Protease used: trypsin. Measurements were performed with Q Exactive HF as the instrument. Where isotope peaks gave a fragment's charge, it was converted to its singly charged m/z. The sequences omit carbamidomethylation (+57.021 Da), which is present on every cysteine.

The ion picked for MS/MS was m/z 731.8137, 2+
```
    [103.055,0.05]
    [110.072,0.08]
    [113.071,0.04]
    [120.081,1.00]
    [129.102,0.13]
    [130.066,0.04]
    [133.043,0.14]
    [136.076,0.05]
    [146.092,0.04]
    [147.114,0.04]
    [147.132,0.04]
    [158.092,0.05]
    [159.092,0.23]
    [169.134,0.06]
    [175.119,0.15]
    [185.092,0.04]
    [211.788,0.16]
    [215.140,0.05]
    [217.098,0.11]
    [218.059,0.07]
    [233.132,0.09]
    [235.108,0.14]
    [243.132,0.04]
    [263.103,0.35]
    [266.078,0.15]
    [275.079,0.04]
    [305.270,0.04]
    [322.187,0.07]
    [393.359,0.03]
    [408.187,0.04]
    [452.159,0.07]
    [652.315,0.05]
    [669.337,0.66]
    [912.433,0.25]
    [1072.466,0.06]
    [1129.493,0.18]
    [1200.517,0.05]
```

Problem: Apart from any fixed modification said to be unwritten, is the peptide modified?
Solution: Nope.

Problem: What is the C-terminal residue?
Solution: Arginine [R].

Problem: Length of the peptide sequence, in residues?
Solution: It has 12 residues.

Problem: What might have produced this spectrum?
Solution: FDAGCGWPSYFR
Assignment confidence: 0.99

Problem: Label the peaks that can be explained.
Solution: 120.081 immonium F, 669.337 y_5, 263.103 b_2, 912.433 y_7, 159.092 immonium W, 1129.493 y_9, 175.119 y_1, 133.043 immonium C(cam), 235.108 a_2, 322.187 y_2, 218.059 int(GC), 1072.466 y_8, 136.076 immonium Y, 1200.517 y_10, 158.092 y_1-NH3, 652.315 y_5-NH3, 275.079 int(GCG), 185.092 int(PS)